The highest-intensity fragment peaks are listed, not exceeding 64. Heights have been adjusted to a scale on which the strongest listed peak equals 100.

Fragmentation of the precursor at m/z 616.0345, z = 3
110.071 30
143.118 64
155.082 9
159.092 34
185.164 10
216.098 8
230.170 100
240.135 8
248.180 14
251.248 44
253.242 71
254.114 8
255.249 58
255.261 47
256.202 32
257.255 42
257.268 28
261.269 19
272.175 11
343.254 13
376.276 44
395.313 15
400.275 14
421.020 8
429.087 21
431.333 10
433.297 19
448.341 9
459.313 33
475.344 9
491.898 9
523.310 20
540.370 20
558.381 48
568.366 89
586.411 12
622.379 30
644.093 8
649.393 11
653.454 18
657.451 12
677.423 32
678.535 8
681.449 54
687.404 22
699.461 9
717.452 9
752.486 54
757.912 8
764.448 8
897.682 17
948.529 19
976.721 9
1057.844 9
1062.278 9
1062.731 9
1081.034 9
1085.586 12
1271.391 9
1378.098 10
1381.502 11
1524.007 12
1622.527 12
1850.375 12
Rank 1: [TMT6plex]-LGPALATGNTVVM[Oxidation]K[TMT6plex] (prob. 99%)
Modifications: a TMT 6/10/11-plex tag on the N-terminus, oxidation on M13 and a TMT 6/10/11-plex tag on K14
Calculated monoisotopic mass: 1845.0800 Da
Intensity explained: 37%
Bond coverage: 8 of 13
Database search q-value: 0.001
Species: Cyprinodon variegatus
Order not shown by the fragments: P3-A4, T7-V11
Annotated peaks:
mz,ion
230.17,intact tag
343.25,b1
376.28,y1
400.28,b2
459.31,y2-CH4SO
523.31,y2
540.37,a4
558.38,y3-CH4SO
568.37,b4
622.38,y3
653.45,a5
657.45,y4-CH4SO
681.45,b5
752.49,b6

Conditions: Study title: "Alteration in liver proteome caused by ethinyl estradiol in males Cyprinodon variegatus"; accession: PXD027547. Sampled organism(s): Cyprinodon variegatus. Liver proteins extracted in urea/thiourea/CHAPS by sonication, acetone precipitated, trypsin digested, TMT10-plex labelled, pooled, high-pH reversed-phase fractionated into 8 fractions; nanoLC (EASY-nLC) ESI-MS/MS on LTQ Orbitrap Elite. Recorded for this sample: run type: fraction series; material: liver; sex: male; TMT mix: 5 ethinyl estradiol 100 ng/L pools and 5 solvent control (DMSO) pools; time: 7 days exposure. The protease here was trypsin. Which instrument? LTQ Orbitrap Elite.